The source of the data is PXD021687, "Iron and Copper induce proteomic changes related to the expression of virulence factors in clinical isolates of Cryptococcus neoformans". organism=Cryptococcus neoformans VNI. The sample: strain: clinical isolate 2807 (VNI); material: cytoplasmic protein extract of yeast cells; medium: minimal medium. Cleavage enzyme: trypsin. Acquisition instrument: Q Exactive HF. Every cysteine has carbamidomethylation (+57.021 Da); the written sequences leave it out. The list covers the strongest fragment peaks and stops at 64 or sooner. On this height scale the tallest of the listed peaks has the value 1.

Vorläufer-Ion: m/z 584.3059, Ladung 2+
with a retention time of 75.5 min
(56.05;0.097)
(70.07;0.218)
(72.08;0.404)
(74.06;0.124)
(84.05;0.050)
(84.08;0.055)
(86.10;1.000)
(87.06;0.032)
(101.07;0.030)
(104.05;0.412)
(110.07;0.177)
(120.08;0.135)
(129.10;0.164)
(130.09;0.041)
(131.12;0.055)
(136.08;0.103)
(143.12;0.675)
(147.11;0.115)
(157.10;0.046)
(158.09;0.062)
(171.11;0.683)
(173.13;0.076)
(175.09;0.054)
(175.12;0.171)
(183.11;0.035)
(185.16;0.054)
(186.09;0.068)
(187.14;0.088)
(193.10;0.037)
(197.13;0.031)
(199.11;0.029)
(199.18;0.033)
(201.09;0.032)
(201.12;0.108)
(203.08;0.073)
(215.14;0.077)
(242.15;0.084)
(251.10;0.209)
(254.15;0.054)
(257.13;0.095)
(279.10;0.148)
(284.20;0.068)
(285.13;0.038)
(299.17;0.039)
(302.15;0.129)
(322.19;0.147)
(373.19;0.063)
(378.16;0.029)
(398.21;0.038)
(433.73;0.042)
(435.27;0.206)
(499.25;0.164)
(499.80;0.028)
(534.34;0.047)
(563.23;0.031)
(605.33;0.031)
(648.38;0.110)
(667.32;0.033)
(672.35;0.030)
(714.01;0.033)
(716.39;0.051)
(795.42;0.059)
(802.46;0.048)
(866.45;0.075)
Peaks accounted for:
Imm-V: 72.08
Imm-L/I: 86.10
Imm-N: 87.06
Imm-M: 104.05
Imm-F: 120.08
a2: 143.12
y1-NH3: 158.09
b2: 171.11
internal MA-CO: 175.09
y1: 175.12
internal MA: 203.08
b3: 302.15
y2: 322.19
b4: 373.19
y6²⁺: 398.21
y7²⁺: 433.73
y3: 435.27
y8²⁺: 499.25
y4: 534.34
y5: 648.38
y6: 795.42
y7-CH4SO: 802.46
y7: 866.45
First choice: AVMAM[Oxidation]NVLFR (confidence 99%)
Backbone bonds with an ion: 8 of 9
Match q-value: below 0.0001
Observed mass: 1166.597 Da
Order not fixed by the main ion series: A1-V2